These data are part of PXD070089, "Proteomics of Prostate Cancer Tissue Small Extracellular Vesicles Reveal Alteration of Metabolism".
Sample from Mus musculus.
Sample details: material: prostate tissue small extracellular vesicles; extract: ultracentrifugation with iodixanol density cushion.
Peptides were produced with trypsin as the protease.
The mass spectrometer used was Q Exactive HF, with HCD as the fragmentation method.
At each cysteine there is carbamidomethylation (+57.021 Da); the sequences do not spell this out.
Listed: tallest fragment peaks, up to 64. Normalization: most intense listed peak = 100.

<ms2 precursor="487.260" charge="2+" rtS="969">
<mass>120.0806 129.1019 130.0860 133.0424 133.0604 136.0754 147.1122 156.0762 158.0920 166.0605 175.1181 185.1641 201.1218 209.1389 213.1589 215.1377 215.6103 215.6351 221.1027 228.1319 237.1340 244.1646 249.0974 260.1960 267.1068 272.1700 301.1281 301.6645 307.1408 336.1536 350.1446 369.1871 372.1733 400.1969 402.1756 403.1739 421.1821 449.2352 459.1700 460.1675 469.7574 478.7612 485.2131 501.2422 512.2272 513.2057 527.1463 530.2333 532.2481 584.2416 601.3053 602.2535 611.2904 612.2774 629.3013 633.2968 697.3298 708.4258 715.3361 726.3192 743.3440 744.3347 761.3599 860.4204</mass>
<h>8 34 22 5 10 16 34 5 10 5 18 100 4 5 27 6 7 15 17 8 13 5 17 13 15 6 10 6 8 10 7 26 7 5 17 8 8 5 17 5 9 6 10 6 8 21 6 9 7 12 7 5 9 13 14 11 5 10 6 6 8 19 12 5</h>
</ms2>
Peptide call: IVQTYHVN [almost certain, 99%]
Modifications: none | Chemical formula: C44H68N12O13 | Theoretical neutral mass: 972.5029 Da | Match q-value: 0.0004 | Source protein: Alpha-actinin-1 (Actn1, Q7TPR4) | Observed mass: 972.505 Da | Peptide ends: one end was not made by the enzyme
Labelled peaks: 133.06 [y1] | 136.08 [immonium Y] | 185.16 [a2] | 213.16 [b2] | 369.19 [y3] | 372.17 [y6-H2O^2] | 400.20 [internal YHV] | 402.18 [internal TYH] | 501.24 [internal TYHV] | 530.23 [internal QTYH] | 532.25 [y4] | 633.30 [y5] | 743.34 [y6-H2O] | 744.33 [y6-NH3] | 761.36 [y6] | 860.42 [y7]